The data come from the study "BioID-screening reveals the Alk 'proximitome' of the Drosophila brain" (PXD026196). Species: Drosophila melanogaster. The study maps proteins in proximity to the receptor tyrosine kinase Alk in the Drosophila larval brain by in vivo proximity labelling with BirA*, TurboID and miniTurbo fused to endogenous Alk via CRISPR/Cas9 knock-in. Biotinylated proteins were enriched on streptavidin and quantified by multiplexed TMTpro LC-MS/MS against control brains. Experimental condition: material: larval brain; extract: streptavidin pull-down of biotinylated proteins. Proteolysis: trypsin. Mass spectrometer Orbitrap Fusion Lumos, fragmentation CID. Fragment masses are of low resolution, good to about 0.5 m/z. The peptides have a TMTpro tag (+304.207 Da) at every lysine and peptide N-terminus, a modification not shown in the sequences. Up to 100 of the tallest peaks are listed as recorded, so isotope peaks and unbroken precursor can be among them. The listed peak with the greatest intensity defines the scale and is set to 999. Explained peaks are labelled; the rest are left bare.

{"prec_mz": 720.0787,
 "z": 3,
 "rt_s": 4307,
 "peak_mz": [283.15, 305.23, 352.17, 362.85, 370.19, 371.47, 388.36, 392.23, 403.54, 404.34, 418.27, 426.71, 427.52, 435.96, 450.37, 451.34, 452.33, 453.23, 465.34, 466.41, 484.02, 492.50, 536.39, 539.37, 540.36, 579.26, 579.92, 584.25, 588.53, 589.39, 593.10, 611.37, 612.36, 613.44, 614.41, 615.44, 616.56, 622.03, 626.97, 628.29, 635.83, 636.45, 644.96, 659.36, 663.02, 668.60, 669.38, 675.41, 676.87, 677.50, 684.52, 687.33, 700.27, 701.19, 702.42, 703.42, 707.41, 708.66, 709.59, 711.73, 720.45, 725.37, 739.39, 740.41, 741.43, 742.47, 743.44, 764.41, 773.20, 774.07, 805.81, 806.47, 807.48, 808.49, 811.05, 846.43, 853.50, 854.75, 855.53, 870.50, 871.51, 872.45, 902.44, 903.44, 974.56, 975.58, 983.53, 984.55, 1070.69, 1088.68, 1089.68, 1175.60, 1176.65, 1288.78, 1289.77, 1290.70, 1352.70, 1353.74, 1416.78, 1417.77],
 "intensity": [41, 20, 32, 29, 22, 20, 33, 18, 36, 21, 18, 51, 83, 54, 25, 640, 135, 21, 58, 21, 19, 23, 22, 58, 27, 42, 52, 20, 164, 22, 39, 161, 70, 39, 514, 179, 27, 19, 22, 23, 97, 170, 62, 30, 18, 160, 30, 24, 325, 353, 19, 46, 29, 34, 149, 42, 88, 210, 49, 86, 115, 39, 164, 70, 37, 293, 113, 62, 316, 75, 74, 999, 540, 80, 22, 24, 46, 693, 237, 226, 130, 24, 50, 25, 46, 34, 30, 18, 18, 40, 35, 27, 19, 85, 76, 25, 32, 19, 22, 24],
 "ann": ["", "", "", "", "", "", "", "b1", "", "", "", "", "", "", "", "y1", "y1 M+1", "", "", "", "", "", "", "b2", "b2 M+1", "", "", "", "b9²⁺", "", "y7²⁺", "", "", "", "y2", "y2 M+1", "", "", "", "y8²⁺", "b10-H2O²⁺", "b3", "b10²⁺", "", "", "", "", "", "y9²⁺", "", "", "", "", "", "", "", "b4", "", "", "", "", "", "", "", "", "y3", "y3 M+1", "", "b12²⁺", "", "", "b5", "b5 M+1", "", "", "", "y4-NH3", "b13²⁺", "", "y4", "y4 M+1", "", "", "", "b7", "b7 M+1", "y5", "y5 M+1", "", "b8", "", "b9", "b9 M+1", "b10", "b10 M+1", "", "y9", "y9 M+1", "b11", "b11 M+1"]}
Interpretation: SFPAVPANSLQQYK
Reliability: confident
Modifications: only the fixed ones; Calculated mass: 2157.2079 Da; Protein match: Vitellogenin-1 (Yp1, P02843); Protein's organism: Drosophila melanogaster